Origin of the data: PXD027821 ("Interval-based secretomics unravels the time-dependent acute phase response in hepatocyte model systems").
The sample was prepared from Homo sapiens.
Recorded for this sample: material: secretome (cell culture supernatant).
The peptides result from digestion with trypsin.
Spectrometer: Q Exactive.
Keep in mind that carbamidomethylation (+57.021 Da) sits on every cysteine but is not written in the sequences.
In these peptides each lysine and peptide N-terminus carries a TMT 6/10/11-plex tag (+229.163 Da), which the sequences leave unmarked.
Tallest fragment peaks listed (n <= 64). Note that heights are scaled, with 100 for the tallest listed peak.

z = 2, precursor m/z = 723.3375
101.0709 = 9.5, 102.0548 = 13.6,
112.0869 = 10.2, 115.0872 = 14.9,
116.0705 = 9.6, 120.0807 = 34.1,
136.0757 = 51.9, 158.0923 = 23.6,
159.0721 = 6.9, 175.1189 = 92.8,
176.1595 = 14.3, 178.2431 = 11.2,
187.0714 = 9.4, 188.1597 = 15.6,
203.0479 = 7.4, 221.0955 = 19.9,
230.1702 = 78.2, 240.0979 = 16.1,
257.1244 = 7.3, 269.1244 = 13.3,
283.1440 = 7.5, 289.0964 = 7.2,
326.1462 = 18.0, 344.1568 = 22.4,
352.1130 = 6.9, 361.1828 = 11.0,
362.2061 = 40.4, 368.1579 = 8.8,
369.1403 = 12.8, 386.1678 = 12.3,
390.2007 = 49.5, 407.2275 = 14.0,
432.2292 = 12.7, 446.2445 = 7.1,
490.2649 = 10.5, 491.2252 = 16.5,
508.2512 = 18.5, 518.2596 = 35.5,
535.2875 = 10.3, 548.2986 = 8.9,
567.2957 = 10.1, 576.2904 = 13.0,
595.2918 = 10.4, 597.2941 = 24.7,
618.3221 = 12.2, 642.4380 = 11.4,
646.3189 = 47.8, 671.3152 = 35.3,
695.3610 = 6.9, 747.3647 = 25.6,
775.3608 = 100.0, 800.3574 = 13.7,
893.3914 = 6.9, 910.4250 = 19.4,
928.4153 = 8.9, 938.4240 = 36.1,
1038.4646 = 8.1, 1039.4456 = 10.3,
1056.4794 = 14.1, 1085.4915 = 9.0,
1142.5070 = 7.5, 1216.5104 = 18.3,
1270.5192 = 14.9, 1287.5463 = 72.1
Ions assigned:
mz,ion
175.1189,y1 +R
361.1828,y3 +GE
508.2512,y4 +F
671.3152,y5 +Y
800.3574,y6 +E
928.4153,y7 +Q
1056.4794,y8 +Q
390.2007,b1 +C
518.2596,b2 +Q
646.3189,b3 +Q
775.3608,b4 +E
938.4240,b5 +Y
1085.4915,b6 +F
1142.5070,b7 +G
158.0923,y1-NH3
344.1568,y3-NH3
491.2252,y4-NH3
1038.4646,y8-H2O
1039.4456,y8-NH3
362.2061,a1
490.2649,a2
618.3221,a3
747.3647,a4
910.4250,a5
187.0714,int(GE)
257.1244,int(QQ)
368.1579,int(YFG)
386.1678,int(QQE)
101.0709,immonium Q
102.0548,immonium E
112.0869,immonium R-NH3
120.0807,immonium F
136.0757,immonium Y
230.1702,intact tag
Match: CQQEYFGER
Confidence: 99%
Not ruled out: n/a
Modifications: only the fixed ones | Formula: C59[13C]4H93N16[15N]O20S | Calculated monoisotopic mass: 1444.6608 Da | Precursor mass error: -0.2 ppm | Intensity explained: 68% | Species: Homo sapiens